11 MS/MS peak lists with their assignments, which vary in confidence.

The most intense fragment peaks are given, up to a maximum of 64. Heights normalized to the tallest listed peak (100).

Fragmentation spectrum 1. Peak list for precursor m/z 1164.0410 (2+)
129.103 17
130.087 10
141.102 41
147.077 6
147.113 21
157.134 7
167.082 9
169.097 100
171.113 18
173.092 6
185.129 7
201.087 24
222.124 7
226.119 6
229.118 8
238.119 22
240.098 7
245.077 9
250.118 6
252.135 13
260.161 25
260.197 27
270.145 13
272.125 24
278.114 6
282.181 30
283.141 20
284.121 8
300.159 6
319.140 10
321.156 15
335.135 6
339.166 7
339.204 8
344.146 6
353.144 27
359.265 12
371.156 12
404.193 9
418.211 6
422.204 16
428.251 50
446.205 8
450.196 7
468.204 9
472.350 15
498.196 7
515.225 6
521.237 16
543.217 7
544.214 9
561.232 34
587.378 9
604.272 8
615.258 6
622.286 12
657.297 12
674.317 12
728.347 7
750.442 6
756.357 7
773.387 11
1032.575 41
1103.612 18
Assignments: 129.103 (y1-H2O) | 130.087 (y1-NH3) | 147.113 (y1) | 173.092 (a2) | 201.087 (b2) | 252.135 (internal-PAT-H2O) | 260.197 (y2) | 270.145 (internal-PAT) | 272.125 (internal-GDV) | 283.141 (internal-PAN) | 284.121 (b3-H2O) | 339.204 (internal-VAPA) | 359.265 (y3) | 371.156 (b4-H3PO4) | 446.205 (internal-PANY) | 472.350 (y4) | 561.232 (internal-PANYD) | 587.378 (y5) | 674.317 (internal-PANYDL) | 750.442 (y6) | 1032.575 (y9) | 1103.612 (y10)
Peptide: (ac)-ASTS(ph)PATTNGDVAPANYDLVLK
Match confidence: 65%
Alternatives: (ac)-AST(ph)SPATTNGDVAPANYDLVLK, probability 20%; (ac)-ASTSPATT(ph)NGDVAPANYDLVLK, probability 10%; (ac)-ASTSPAT(ph)TNGDVAPANYDLVLK, probability 5%
The fragments leave the site open.
Measured neutral mass: 2326.067 Da

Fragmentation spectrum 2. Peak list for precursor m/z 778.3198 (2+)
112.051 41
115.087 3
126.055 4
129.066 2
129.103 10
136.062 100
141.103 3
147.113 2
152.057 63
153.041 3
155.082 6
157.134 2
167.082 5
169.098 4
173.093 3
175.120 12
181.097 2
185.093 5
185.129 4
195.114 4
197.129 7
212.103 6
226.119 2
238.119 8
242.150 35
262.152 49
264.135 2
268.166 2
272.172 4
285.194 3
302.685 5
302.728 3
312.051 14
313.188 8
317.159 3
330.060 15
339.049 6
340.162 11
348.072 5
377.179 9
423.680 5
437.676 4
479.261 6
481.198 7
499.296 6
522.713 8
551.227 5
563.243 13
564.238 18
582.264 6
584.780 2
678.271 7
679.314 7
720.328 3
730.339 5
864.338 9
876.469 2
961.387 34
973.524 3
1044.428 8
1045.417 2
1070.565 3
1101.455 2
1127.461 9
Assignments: 129.066 (b2) | 175.120 (y1) | 242.150 (b3) | 262.152 (y2) | 285.194 (a4) | 313.188 (b4) | 377.179 (y3) | 481.198 (y9²⁺) | 522.713 (y10-H3PO4²⁺) | 563.243 (y5) | 678.271 (y6) | 864.338 (y8) | 961.387 (y9) | 1044.428 (y10-H3PO4)
Peptide: GALATT(ph)PGEDADDSR
Match confidence: 85%
Alternatives: GALAT(ph)TPGEDADDSR, probability 15%
The fragments leave the site open.
PTMs: phosphorylation on T6 | Theoretical neutral mass: 1554.6199 Da | Precursor error: +3.3 ppm | Measured neutral mass: 1554.625 Da | Order not shown by the fragments: G1-A2, T5-T6, G8-E9, A11-D12

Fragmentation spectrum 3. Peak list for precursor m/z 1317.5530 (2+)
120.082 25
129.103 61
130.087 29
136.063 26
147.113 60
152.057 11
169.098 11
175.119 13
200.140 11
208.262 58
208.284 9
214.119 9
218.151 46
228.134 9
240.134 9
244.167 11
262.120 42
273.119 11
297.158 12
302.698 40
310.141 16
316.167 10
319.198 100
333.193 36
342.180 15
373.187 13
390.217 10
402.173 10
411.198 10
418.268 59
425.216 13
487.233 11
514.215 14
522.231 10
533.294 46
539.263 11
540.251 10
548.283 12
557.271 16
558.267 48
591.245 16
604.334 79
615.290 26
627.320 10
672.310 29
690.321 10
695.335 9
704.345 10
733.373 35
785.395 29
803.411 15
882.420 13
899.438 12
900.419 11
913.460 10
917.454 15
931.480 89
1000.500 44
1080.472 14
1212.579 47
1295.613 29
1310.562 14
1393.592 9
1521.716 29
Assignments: 120.082 (imm(F)) | 129.103 (y1-H2O) | 130.087 (y1-NH3) | 147.113 (y1) | 200.140 (y2-H2O) | 214.119 (internal-GGV) | 218.151 (y2) | 228.134 (internal-LN) | 262.120 (b3) | 273.119 (internal-GSAG) | 319.198 (y3) | 342.180 (internal-GGLN) | 418.268 (y4) | 487.233 (b6-H2O) | 514.215 (internal-PTEAD) | 533.294 (y5) | 558.267 (b7-H2O) | 604.334 (y6) | 615.290 (b8-H2O) | 672.310 (b9-H2O) | 690.321 (b9) | 733.373 (y7) | 785.395 (b10-H2O) | 803.411 (b10) | 899.438 (b11-H2O) | 900.419 (b11-NH3) | 913.460 (y9-H2O) | 917.454 (b11) | 931.480 (y9) | 1000.500 (y10-H3PO4) | 1080.472 (y10-H2O) | 1212.579 (y12-H3PO4) | 1310.562 (y12) | 1393.592 (y13-H3PO4)
Peptide: FGGVGSAGGLNPET(ph)PDS(ph)PTEADVTAK
Match confidence: 98%
PTMs: phosphorylation on T14 and phosphorylation on S17 | Theoretical neutral mass: 2633.0935 Da | Precursor error: -0.8 ppm | Measured neutral mass: 2633.091 Da | Order not shown by the fragments: F1-G3, V4-G9, P12-T14, P15-S17, P18-T19

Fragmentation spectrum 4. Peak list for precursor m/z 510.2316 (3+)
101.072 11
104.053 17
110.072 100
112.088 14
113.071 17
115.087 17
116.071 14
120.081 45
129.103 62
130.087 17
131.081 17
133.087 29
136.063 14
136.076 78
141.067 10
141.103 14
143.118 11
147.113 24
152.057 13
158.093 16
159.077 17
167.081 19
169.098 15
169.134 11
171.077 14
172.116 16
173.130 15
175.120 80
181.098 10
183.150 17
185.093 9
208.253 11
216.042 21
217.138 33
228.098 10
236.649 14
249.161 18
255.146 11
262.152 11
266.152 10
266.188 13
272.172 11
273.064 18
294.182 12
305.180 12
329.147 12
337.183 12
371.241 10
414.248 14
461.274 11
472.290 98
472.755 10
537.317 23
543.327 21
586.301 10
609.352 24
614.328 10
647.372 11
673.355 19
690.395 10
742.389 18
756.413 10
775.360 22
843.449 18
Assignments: 110.072 (imm(H)) | 112.088 (imm(R-NH3)) | 120.081 (imm(F)) | 131.081 (a2) | 141.067 (b2-H2O) | 158.093 (y1-NH3) | 159.077 (b2) | 175.120 (y1) | 236.649 (y4²⁺) | 262.152 (y2) | 305.180 (y5²⁺) | 472.290 (y4) | 472.755 (y8²⁺) | 586.301 (y11-H3PO4²⁺) | 609.352 (y5) | 756.413 (y6) | 843.449 (y7)
Peptide: ASTGS(ph)TTSFHPLSR
Match confidence: 75%
Alternatives: ASTGST(ph)TSFHPLSR, probability 15%
The fragments leave the site open.
Measured neutral mass: 1527.673 Da

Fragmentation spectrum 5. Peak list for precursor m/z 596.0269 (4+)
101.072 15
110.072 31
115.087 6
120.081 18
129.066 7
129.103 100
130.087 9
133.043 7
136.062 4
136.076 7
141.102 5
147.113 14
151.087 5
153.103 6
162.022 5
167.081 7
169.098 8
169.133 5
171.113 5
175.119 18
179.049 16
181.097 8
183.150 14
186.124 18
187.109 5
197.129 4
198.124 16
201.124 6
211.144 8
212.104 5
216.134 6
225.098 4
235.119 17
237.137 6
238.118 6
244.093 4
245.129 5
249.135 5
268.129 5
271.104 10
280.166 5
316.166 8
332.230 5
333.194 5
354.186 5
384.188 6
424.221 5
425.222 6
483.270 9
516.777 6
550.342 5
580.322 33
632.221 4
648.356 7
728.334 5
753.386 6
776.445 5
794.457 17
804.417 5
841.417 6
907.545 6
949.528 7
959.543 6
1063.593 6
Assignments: 101.072 (imm(Q)) | 110.072 (imm(H)) | 120.081 (imm(F)) | 175.119 (y1) | 235.119 (b2) | 483.270 (y4) | 580.322 (y5) | 632.221 (b5-H2O) | 804.417 (y7)
Peptide: HPS(ph)FTQQAIQDLMSHPPPNR
Match confidence: 65%
Alternatives: HPSFT(ph)QQAIQDLMSHPPPNR, probability 25%
The fragments leave the site open.
Measured neutral mass: 2380.078 Da

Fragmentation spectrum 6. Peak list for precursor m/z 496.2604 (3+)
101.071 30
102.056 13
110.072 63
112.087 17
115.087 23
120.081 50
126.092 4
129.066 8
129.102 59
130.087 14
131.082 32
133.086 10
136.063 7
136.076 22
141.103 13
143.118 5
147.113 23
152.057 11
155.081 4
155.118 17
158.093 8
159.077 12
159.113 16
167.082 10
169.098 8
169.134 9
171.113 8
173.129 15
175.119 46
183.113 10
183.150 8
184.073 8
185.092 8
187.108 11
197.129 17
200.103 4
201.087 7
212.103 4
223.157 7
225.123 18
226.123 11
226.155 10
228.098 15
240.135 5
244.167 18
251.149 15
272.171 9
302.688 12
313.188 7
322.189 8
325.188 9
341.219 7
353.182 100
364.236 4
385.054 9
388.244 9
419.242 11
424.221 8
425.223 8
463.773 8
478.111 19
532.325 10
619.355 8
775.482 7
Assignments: 110.072 (imm(H)) | 129.102 (y1-H2O) | 130.087 (y1-NH3) | 131.082 (a2) | 147.113 (y1) | 159.077 (b2) | 226.155 (y2-H2O) | 228.098 (b3-H2O) | 244.167 (y2) | 388.244 (y7²⁺) | 775.482 (y7)
Peptide: SASLSVS(ph)PALHLPK
Match confidence: 40%
Alternatives: SAS(ph)LSVSPALHLPK, probability 25%; SASLS(ph)VSPALHLPK, probability 15%; S(ph)ASLSVSPALHLPK, probability 5%
The fragments leave the site open.
Measured neutral mass: 1485.759 Da

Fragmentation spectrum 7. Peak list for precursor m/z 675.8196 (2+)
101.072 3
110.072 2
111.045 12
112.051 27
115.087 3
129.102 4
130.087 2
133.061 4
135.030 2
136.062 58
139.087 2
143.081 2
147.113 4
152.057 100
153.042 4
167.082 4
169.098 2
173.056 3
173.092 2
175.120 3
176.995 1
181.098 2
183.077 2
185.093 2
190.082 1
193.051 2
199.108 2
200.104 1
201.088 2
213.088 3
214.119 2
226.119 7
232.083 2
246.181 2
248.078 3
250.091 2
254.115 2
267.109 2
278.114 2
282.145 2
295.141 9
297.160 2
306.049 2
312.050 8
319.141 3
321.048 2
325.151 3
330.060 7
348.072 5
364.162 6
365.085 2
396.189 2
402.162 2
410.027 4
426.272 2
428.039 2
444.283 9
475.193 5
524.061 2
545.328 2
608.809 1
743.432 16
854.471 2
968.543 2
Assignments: 101.072 (a1) | 129.102 (y1-H2O) | 130.087 (y1-NH3) | 147.113 (y1) | 246.181 (y2) | 365.085 (b3-H2O) | 426.272 (y4-H2O) | 444.283 (y4) | 545.328 (y5) | 743.432 (y7) | 854.471 (y8-NH3) | 968.543 (y9)
Peptide: QSS(ph)PQPTTPTVK
Match confidence: 70%
Alternatives: QS(ph)SPQPTTPTVK, probability 20%
The fragments leave the site open.
Measured neutral mass: 1349.625 Da

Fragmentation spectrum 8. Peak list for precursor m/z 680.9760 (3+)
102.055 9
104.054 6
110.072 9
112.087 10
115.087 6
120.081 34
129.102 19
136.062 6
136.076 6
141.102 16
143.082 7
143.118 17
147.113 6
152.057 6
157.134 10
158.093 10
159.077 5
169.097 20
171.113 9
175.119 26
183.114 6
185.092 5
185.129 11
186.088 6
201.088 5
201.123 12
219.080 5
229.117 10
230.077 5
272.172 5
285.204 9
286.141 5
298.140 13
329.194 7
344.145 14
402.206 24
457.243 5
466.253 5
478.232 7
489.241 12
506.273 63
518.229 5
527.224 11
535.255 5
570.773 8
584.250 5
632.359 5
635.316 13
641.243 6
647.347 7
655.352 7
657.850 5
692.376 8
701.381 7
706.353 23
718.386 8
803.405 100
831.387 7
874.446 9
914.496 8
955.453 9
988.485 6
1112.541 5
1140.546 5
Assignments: 102.055 (imm(E)) | 112.087 (imm(R-NH3)) | 120.081 (imm(F)) | 141.102 (internal-AP-CO) | 158.093 (y1-NH3) | 169.097 (internal-AP) | 175.119 (y1) | 185.092 (internal-PS) | 186.088 (internal-NA) | 201.088 (internal-AE) | 230.077 (internal-DN) | 285.204 (b2) | 298.140 (internal-PAE) | 402.206 (y7²⁺) | 478.232 (b9-H3PO4²⁺) | 489.241 (y4-NH3) | 506.273 (y4) | 527.224 (b9²⁺) | 535.255 (b10-H3PO4²⁺) | 570.773 (b11-H3PO4²⁺) | 584.250 (b10²⁺) | 635.316 (y5) | 655.352 (b6-H3PO4) | 706.353 (y6) | 803.405 (y7) | 874.446 (y8) | 955.453 (b9-H3PO4) | 988.485 (y9) | 1140.546 (b11-H3PO4)
Peptide: RKS(ph)TAENADNAPAEPSFR
Match confidence: 70%
Alternatives: RKST(ph)AENADNAPAEPSFR, probability 30%
The fragments leave the site open.
Measured neutral mass: 2039.906 Da

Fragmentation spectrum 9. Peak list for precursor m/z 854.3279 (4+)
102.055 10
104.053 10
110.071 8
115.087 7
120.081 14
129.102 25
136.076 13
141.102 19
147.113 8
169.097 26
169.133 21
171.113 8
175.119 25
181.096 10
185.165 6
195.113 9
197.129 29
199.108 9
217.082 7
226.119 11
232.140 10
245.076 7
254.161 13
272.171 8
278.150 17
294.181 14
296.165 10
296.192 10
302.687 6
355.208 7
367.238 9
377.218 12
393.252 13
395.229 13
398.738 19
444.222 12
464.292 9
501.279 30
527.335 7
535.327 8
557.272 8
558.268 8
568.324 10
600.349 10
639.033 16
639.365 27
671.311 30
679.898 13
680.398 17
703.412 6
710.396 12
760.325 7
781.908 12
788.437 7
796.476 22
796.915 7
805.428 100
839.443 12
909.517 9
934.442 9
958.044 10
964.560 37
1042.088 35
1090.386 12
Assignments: 102.055 (imm(E)) | 104.053 (imm(M)) | 110.071 (imm(H)) | 129.102 (y1-H2O) | 147.113 (y1) | 226.119 (b2-H2O) | 355.208 (y3) | 568.324 (y6) | 639.365 (y7) | 710.396 (y8) | 839.443 (y9) | 1090.386 (b9)
Peptide: KDEDQDEDDVDMGDES(ph)EDDEALEAAAAAHAK
Match confidence: 60%
Measured neutral mass: 3413.282 Da

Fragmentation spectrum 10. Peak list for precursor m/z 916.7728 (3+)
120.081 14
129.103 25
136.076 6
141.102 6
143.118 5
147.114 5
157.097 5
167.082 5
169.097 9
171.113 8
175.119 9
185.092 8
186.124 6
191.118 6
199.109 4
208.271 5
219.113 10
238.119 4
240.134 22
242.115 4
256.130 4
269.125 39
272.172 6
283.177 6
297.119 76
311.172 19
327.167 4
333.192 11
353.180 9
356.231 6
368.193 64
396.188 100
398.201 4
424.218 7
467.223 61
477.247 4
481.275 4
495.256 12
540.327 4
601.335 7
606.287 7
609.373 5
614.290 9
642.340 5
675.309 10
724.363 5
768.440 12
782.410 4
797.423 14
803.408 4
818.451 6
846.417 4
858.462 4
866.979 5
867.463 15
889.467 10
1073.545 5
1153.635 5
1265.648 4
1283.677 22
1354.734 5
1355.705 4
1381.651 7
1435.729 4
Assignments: 120.081 (imm(F)) | 129.103 (y1-H2O) | 141.102 (internal-PA-CO) | 143.118 (internal-AV-CO) | 147.114 (y1) | 157.097 (internal-PS-CO) | 167.082 (internal-PS-H2O) | 169.097 (internal-PA) | 171.113 (internal-AV) | 185.092 (internal-PS) | 191.118 (internal-AF-CO) | 199.109 (internal-TP) | 219.113 (internal-AF) | 238.119 (internal-SPA-H2O) | 240.134 (internal-PAA) | 256.130 (internal-SPA) | 269.125 (a4) | 297.119 (b4) | 311.172 (internal-PAAA) | 327.167 (internal-SPAA) | 333.192 (y2) | 353.180 (internal-PSPA) | 368.193 (a5) | 396.188 (b5) | 424.218 (internal-PSPAA) | 467.223 (b6) | 481.275 (internal-PIAAQ) | 495.256 (internal-PSPAAA) | 606.287 (y5) | 609.373 (internal-PIAAQK) | 614.290 (b7) | 642.340 (y12-H3PO4²⁺) | 675.309 (y6-H3PO4) | 797.423 (y16-H3PO4²⁺) | 803.408 (y7-H3PO4) | 846.417 (y16²⁺) | 889.467 (y18-H3PO4²⁺) | 1073.545 (y10-H3PO4) | 1283.677 (y12-H3PO4) | 1381.651 (y12)
Peptide: (pyro)-QGGAVAFASTPSPAAAPIAAQKS(ph)GSEWK
Match confidence: 90%
Alternatives: (pyro)-QGGAVAFASTPSPAAAPIAAQKSGS(ph)EWK, probability 10%
The fragments leave the site open.
PTMs: cyclisation to pyroglutamate on the N-terminus and phosphorylation on S23 | Theoretical neutral mass: 2747.2956 Da | Precursor error: +0.3 ppm | Measured neutral mass: 2747.297 Da | Order not shown by the fragments: Q1-A4, A8-S12, P13-A16, P17-S23, G24-E26

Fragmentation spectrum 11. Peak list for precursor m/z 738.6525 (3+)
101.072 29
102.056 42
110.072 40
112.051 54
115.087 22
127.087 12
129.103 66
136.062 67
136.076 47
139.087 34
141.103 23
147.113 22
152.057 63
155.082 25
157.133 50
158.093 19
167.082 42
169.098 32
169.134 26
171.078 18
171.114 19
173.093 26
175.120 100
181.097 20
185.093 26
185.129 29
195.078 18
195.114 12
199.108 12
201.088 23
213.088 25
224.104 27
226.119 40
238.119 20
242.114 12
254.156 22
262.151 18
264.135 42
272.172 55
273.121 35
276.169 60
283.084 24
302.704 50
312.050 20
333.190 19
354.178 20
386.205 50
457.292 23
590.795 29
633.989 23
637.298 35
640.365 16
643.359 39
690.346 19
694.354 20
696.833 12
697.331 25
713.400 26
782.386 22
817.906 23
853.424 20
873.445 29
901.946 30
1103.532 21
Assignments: 102.056 (imm(E)) | 157.133 (a2) | 158.093 (y1-NH3) | 175.120 (y1) | 185.129 (b2) | 272.172 (y2) | 457.292 (y4) | 643.359 (y6) | 873.445 (y8) | 1103.532 (y10)
Peptide: LAS(ph)TAEEAEETETEGEGKPR
Match confidence: 55%
Alternatives: LAST(ph)AEEAEETETEGEGKPR, probability 30%
The fragments leave the site open.
Measured neutral mass: 2212.936 Da

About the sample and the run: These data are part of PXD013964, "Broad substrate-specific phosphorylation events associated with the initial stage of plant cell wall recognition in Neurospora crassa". Sample organism: Neurospora crassa. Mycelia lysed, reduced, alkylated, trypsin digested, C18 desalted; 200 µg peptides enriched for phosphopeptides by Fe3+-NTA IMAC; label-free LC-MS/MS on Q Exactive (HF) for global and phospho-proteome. The proteins had been digested by trypsin.